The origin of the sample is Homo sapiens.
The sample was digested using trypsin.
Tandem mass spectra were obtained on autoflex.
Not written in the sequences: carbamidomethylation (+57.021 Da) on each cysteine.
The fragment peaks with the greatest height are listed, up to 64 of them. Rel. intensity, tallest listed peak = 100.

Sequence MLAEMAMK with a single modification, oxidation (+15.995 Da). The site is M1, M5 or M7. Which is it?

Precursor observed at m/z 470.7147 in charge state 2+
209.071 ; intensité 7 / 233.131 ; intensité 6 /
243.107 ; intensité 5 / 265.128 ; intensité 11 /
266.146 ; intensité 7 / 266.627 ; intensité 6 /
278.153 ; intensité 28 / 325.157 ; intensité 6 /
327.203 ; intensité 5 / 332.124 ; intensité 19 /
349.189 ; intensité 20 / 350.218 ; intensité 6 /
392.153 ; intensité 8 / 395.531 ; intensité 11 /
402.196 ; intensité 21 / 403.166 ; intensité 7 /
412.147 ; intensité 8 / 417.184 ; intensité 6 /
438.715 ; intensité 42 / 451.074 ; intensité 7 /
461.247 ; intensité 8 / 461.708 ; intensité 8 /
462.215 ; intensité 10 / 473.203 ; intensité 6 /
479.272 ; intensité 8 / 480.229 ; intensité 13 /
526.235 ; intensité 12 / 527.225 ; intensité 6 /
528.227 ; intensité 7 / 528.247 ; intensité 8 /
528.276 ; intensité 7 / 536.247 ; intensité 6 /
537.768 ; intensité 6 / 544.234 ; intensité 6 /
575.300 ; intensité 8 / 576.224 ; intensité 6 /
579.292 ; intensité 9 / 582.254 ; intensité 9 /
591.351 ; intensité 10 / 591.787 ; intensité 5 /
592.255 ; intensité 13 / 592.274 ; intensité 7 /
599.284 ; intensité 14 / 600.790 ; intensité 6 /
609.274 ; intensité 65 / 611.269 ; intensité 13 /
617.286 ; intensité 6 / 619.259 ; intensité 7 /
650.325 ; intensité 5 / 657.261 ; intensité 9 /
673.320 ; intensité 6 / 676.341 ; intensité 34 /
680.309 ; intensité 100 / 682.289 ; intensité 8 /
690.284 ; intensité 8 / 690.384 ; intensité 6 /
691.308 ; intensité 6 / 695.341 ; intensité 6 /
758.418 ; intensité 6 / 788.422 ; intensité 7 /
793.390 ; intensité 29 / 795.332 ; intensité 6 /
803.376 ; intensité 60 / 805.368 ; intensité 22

y5 at 609.274, y6 at 680.309 and y7 at 793.390 can be matched with the modification on M1, but not with it on M5. The modification must be on M1, not on M7, to fit y5 at 609.274, y6 at 680.309 and y7 at 793.390. The modified site is M1, giving M(ox)LAEMAMK.

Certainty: confident
Fragment annotation:
233.131  a2
278.153  y2
332.124  internal-AEM
349.189  y3
403.166  internal-AEMA
438.715  parent-CH4SO++
461.708  parent-H2O++
480.229  y4
528.247  b5-CH4SO
592.255  b5
599.284  b6-CH4SO
609.274  y5
680.309  y6
793.390  y7